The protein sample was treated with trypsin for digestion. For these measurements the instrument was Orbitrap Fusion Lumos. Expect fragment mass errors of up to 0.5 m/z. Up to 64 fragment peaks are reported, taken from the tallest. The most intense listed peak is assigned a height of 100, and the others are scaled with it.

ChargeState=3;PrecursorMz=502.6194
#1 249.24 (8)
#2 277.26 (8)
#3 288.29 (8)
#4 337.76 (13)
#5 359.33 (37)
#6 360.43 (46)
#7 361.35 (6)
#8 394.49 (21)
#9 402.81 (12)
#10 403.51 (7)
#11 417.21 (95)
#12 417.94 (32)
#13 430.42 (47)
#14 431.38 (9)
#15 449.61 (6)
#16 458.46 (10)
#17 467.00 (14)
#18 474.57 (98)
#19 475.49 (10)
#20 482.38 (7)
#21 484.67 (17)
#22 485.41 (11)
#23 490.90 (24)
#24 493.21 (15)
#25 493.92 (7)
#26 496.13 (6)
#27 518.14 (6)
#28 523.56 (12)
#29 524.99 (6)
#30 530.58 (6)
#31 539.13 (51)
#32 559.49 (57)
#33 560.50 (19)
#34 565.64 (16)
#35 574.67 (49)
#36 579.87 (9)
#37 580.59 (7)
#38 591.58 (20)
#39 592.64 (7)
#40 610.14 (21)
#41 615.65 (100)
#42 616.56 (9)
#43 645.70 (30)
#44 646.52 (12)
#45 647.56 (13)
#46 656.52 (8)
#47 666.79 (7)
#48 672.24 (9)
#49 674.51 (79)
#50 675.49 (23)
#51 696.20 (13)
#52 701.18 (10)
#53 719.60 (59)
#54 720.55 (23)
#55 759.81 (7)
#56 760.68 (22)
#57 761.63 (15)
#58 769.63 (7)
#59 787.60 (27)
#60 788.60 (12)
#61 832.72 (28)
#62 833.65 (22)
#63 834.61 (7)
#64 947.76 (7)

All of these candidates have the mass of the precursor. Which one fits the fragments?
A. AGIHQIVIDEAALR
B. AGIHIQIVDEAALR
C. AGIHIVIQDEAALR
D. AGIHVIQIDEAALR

Option D, AGIHVIQIDEAALR. Matched b and y fragment ions: 18 for A, 14 for B, 16 for C and 20 for D.

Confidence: 99%
Matched peaks:
b9 2+	474.57
b8 2+	417.21
y6	674.51
b7	719.60
y5	559.49
b10 2+	539.13
b11 2+	574.67
y4	430.42
b7 2+	360.43
y3	359.33
b8	832.72
y7	787.60
b7 isotope	720.55
y6 isotope	675.49
b12 2+	610.14
y7 2+	394.49
b6	591.58
y5 isotope	560.50
b11-H2O 2+	565.64
y7 isotope	788.60
y8 2+	458.46
y4 isotope	431.38
y2	288.29
y6-H2O	656.52
b6 isotope	592.64
b13 2+	666.79
y7-H2O	769.63
b9	947.76